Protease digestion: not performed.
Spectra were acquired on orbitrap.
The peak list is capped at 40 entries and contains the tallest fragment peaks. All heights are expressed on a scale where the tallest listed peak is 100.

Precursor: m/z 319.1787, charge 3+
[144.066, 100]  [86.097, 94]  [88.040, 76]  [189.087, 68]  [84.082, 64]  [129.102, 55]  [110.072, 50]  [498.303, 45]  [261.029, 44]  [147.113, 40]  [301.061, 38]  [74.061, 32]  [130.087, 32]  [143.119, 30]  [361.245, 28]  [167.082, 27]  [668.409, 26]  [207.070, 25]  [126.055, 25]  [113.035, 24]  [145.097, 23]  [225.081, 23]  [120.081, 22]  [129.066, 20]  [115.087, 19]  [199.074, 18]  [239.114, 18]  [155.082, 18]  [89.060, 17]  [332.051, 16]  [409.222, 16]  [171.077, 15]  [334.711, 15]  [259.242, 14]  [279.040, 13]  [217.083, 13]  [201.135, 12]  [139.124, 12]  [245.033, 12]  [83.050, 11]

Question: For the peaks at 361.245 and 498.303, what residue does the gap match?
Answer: The peaks are 137.058 apart, matching histidine (H) with residue mass 137.059.

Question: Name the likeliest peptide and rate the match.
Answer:
1. DTAGIHTLK (0.99)

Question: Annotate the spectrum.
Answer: 74.06 is y1++; 84.08 is imm. K-NH3; 86.10 is imm. L/I; 88.04 is a1; 110.07 is imm. H; 129.07 is internal-AG; 129.10 is y1-H2O; 130.09 is y1-NH3; 147.11 is y1; 189.09 is a2; 199.07 is b2-H2O; 217.08 is b2; 239.11 is internal-HT; 334.71 is y6++; 361.25 is y3; 409.22 is internal-GIHT; 498.30 is y4; 668.41 is y6

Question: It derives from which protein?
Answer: Sulfate transporter (SLC26A2, P50443), residues 660 to 668.

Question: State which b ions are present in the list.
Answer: b2.

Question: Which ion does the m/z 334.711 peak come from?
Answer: The signal at m/z 334.711 corresponds to y6++, namely the last 6 residues (GIHTLK), charge 2+.